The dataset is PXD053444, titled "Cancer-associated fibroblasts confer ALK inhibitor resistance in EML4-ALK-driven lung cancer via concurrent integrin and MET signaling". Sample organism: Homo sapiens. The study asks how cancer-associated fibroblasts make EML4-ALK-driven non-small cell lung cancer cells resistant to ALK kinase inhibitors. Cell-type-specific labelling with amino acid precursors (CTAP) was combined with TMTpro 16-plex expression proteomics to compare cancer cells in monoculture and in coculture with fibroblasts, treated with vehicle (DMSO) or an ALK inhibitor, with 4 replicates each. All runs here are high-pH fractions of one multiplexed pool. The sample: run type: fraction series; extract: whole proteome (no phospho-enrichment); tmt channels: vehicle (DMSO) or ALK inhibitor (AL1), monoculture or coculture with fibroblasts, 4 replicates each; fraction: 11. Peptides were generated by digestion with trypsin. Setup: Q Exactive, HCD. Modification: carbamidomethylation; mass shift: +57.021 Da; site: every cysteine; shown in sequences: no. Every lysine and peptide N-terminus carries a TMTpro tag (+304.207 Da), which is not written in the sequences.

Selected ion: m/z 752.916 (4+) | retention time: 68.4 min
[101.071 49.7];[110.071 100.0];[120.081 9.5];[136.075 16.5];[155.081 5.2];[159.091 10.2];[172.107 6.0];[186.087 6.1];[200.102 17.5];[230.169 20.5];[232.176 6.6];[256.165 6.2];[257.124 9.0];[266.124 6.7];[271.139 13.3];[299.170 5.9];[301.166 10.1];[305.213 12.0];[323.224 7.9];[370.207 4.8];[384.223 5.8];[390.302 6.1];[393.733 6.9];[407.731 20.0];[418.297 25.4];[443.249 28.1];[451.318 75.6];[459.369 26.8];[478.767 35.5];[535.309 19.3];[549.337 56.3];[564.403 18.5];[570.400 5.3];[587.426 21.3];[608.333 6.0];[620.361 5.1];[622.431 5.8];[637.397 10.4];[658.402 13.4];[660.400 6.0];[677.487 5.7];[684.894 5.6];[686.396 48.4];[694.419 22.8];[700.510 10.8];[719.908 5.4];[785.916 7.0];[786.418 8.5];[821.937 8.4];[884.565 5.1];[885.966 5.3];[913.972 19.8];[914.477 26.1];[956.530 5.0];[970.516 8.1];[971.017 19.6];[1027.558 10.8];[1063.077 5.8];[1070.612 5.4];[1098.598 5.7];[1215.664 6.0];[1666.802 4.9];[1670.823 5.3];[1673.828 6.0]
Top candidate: LMHQAALLGQALQDSRNYGWK (secure, 99%)
Mods: only the fixed ones | Molecular formula: C122[13C]14H216N34[15N]4O36S | Monoisotopic mass: 3007.6311 Da | Matched intensity: 73% | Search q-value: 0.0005 | Source protein: Thioredoxin reductase 1, cytoplasmic (TXNRD1, Q16881) | Residues: 219-239 | Taxon: Homo sapiens | Measured neutral mass: 3007.635 Da
Matched peaks: {"immonium Q": 101.071, "immonium H": 110.071, "immonium Y": 136.075, "immonium W": 159.091, "internal QA-CO": 172.107, "internal GQ": 186.087, "internal QA": 200.102, "internal AAL": 256.165, "internal GQA": 257.124, "internal HQ": 266.124, "internal QAA": 271.139, "internal LGQ": 299.170, "cleaved tag": 305.213, "internal LGQA": 370.207, "internal QAAL": 384.223, "a1+": 390.302, "b4++": 407.731, "b1+": 418.297, "b5++": 443.249, "y1+": 451.318, "b6++": 478.767, "b7++": 535.309, "b2+": 549.337, "b9++": 620.361, "y2+": 637.397, "a3+": 658.402, "b3+": 686.396, "y3+": 694.419, "b11++": 719.908, "y10++": 785.916, "y10++ iso1": 786.418, "y13++": 913.972, "y13++ iso1": 914.477, "b6+": 956.530, "y14++": 970.516}